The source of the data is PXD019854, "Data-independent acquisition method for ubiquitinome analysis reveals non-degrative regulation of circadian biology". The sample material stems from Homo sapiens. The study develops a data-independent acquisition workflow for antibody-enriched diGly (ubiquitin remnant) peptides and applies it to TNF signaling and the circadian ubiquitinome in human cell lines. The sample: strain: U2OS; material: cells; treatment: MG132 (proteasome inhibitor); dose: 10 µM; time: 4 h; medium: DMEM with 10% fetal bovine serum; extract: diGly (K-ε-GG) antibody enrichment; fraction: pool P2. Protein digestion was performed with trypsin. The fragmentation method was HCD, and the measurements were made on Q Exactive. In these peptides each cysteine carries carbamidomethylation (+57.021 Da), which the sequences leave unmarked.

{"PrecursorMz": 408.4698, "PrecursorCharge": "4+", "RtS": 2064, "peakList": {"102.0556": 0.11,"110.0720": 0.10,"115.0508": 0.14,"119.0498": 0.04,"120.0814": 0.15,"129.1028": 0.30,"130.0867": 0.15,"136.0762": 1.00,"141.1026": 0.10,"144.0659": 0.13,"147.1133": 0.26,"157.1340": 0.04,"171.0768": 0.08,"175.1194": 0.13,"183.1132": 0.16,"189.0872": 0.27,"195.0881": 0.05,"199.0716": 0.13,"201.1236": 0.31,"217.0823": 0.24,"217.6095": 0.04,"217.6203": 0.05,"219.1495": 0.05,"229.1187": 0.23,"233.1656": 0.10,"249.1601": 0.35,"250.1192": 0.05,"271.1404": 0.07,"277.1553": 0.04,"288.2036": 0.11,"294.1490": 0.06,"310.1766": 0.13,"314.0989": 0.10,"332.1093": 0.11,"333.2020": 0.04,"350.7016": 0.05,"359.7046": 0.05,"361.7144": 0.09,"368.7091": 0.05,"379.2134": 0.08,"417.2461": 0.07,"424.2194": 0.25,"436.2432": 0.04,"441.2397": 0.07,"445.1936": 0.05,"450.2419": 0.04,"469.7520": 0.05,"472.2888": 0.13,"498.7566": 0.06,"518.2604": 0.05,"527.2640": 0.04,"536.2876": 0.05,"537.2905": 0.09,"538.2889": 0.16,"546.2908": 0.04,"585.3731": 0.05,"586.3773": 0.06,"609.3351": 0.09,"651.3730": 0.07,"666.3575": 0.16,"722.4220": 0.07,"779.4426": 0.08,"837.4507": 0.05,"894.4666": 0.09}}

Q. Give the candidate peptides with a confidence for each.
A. LK[+114.0429]AAHTYVSEELR
Estimated probability: 99%

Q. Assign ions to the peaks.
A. 102.0556 = imm. E; 110.0720 = imm. H; 136.0762 = imm. Y; 175.1194 = y1; 288.2036 = y2; 359.7046 = b6-H2O++; 368.7091 = b6++; 417.2461 = y3; 441.2397 = b7-H2O++; 445.1936 = int VSEE; 450.2419 = b7++; 498.7566 = y8++; 546.2908 = y4

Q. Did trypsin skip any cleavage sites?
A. Zero missed sites.